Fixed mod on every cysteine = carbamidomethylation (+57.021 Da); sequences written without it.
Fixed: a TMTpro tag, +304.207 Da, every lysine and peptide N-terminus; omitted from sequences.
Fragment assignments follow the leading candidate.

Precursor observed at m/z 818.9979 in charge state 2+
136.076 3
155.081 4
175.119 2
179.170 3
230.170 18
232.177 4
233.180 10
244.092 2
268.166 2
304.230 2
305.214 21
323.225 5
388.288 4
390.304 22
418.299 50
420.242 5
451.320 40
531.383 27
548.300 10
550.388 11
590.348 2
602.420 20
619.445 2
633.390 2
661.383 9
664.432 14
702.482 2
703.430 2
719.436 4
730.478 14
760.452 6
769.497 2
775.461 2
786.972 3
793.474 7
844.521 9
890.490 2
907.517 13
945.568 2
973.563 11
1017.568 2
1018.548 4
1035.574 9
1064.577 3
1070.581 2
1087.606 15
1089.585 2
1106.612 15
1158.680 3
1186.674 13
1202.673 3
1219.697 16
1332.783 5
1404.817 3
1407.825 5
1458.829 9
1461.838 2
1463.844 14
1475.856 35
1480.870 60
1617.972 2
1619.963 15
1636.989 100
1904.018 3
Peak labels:
* 451.32 = y1 +K
* 550.39 = y2 +V
* 664.43 = y3 +N
* 793.47 = y4 +E
* 907.52 = y5 +N
* 1035.57 = y6 +Q
* 1106.61 = y7 +A
* 1219.70 = y8 +L
* 418.30 = b1 +I
* 531.38 = b2 +L
* 602.42 = b3 +A
* 730.48 = b4 +Q
* 844.52 = b5 +N
* 973.56 = b6 +E
* 1087.61 = b7 +N
* 1186.67 = b8 +V
* 775.46 = y4-H2O
* 890.49 = y5-NH3
* 1017.57 = y6-H2O
* 1018.55 = y6-NH3
* 1089.59 = y7-NH3
* 1202.67 = y8-NH3
* 1070.58 = b7-NH3
* 390.30 = a1
* 702.48 = a4
* 945.57 = a6
* 1158.68 = a8
* 1636.99 = precursor
* 244.09 = int. NE
* 305.21 = cleaved tag
Candidate peptides: {"ILAQNENVK": 0.99}
PTMs: only the fixed ones
Molecular formula: C60[13C]14H127N15[15N]4O21
Mass error: +0.5 ppm
Cleavages seen: 8 of 8
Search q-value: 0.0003
Protein's organism: Python bivittatus
Precursor neutral mass: 1635.981 Da

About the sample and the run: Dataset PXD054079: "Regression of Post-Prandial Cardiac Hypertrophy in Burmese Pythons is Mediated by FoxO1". Biological source: Python bivittatus. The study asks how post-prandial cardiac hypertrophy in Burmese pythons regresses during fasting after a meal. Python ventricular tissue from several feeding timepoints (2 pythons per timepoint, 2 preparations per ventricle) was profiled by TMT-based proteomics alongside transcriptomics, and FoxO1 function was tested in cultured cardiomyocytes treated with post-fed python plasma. Experimental condition: material: heart ventricle tissue; mixed: pooled feeding timepoints (TMT multiplex). Proteolysis: trypsin. Spectra from Q Exactive HF-X. Where isotope peaks gave a fragment's charge, it was converted to its singly charged m/z.